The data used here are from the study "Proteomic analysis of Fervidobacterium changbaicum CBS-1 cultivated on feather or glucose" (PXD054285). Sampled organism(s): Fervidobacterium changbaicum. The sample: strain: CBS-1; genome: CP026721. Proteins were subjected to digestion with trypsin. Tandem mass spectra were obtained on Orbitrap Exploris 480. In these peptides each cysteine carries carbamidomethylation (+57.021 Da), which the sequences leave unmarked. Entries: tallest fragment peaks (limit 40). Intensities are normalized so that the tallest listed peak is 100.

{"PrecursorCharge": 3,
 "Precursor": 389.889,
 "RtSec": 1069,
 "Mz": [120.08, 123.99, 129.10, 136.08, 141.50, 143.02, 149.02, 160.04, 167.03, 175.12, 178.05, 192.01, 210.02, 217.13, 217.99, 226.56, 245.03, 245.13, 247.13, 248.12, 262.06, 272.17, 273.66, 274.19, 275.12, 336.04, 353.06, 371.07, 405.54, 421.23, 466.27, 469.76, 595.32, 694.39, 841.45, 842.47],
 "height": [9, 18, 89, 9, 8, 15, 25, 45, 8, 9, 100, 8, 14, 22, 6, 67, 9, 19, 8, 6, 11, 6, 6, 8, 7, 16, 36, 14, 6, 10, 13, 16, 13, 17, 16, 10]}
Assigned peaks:
- 175.12: y1 +R
- 466.27: y3 +KY
- 595.32: y4 +E
- 694.39: y5 +V
- 841.45: y6 +F
- 421.23: y6^2
- 469.76: y7^2 +P
- 120.08: F immonium
- 136.08: Y immonium
Best candidate: TKPFVEKYR
Assignment confidence: firm
Competing matches: none
Modifications: none
Molecular formula: C55H86N14O14
Calculated mass: 1166.6448 Da
Cleavages seen: 6 of 8
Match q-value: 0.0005
Taxon: Fervidobacterium changbaicum
Stretches of unproven order: T1-K2, K7-Y8